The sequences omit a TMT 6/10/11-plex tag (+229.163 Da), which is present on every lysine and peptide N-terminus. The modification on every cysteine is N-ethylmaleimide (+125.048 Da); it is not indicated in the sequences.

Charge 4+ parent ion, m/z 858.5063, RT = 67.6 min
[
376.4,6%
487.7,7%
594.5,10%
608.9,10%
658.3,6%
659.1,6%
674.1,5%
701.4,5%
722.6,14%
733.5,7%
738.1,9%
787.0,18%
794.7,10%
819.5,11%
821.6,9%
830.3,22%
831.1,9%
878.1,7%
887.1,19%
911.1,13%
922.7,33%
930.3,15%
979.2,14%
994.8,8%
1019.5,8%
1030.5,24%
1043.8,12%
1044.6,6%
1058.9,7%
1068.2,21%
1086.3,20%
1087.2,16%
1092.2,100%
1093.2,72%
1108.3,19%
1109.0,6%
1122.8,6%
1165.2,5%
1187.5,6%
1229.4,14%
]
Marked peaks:
  376.4 y1
  487.7 y4 2+
  594.5 b6 2+
  608.9 y6 2+
  658.3 b7 2+
  701.4 b4
  722.6 b8 2+
  733.5 y2
  738.1 y8 2+
  787.0 b9 2+
  794.7 y9 2+
  830.3 y10 2+ or b10 2+
  911.1 y17 3+
  922.7 b12 2+
  930.3 y12 2+
  979.2 b13 2+
  994.8 y13 2+
  1019.5 b20 3+
  1030.5 y20 3+
  1043.8 b14 2+
  1108.3 b15 2+
  1122.8 y15 2+
  1229.4 b17 2+
Peptide candidates:
* LTQEKEQQESLALEELELQKK: 99%
Modifications: only the fixed ones; Formula: C140[13C]16H264N32[15N]4O48; Matched intensity: 47%; Cleavages seen: 13 of 20; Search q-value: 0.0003; Protein: Golgin subfamily A member 4 (Golga4, Q91VW5); Protein positions: 545-565; Neutral mass: 3429.996 Da; Residues whose order the peaks leave open: T2-E4, K5-E6, S10-A12, L16-E17, L18-Q19

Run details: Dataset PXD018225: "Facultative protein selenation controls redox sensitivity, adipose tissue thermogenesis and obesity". The material is from Mus musculus. Proteins were cut into peptides with trypsin. MS instrument: LTQ Orbitrap Velos | fragmentation: CID. The fragment scans are low resolution (about ±0.5 m/z).